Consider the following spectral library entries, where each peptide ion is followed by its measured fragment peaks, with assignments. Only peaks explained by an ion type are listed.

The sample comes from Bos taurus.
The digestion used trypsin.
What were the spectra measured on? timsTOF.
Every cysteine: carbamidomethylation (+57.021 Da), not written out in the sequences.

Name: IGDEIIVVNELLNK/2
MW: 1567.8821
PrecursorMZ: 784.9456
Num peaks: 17
286.139 18 b3
302.096 18 internal GDE
415.183 64 b4
487.321 14 y4
500.271 63 a5
521.310 8 y9++
528.260 75 b5
613.354 13 a6
641.354 49 b6
712.421 13 a7
730.401 45 y6
740.420 29 b7
829.469 90 y7
928.545 100 y8
1041.625 96 y9
1154.702 19 y10
1568.880 46 precursor
How sure: 99%

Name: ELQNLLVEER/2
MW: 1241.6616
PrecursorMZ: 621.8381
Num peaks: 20
243.107 5 internal QN
304.158 9 y2
353.182 36 b3-H2O
371.192 8 b3
433.200 27 y3
440.286 5 internal NLLV
467.219 9 b4-H2O
468.204 27 b4-NH3
485.230 6 b4
492.257 10 y8-NH3++
532.272 70 y4
580.312 21 b5-H2O
598.314 25 b5
613.311 7 precursor-NH3++
645.351 95 y5
854.455 20 y7-H2O
872.481 100 y7
983.514 26 y8-NH3
1000.534 23 y8
1001.539 26 y8 13C
How sure: 99%

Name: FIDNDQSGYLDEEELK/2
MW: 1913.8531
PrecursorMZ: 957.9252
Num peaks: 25
233.169 3 a2
376.178 3 b3
389.238 5 y3
449.201 2 internal GYLD
473.158 4 internal DNDQ
490.224 4 b4
500.264 2 y4-H2O
605.255 6 b5
647.316 10 y5
715.303 2 b6-H2O
733.308 8 b6
762.345 20 y6
770.335 2 y13++
827.859 2 y14++
828.366 2 y14++ 13C
875.434 12 y7
877.354 2 b8
1038.488 6 y8
1040.431 3 b9
1095.497 6 y9
1136.484 4 b10-NH3
1182.547 5 y10
1310.595 5 y11
1522.651 2 y13-NH3
1914.843 100 precursor
How sure: 99%

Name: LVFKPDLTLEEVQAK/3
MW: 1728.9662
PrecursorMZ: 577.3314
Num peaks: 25
276.170 23 internal FK
326.171 24 internal PDL
354.167 11 internal LEE-H2O
360.227 15 b3
372.172 16 internal LEE
408.722 6 y7++
427.217 10 internal PDLT
445.271 36 y4
454.263 21 internal KPDL
486.215 10 internal EEVQ
488.320 6 b4
574.318 39 y5
612.829 5 y11-H2O++
685.348 16 y6-H2O
685.879 12 y12++
700.395 26 b6
703.360 100 y6
798.439 6 y7-H2O
816.443 41 y7
896.517 31 b8-H2O
917.488 21 y8
1030.572 7 y9
1224.648 9 y11-H2O
1242.657 49 y11
1517.811 19 y13
How sure: 99%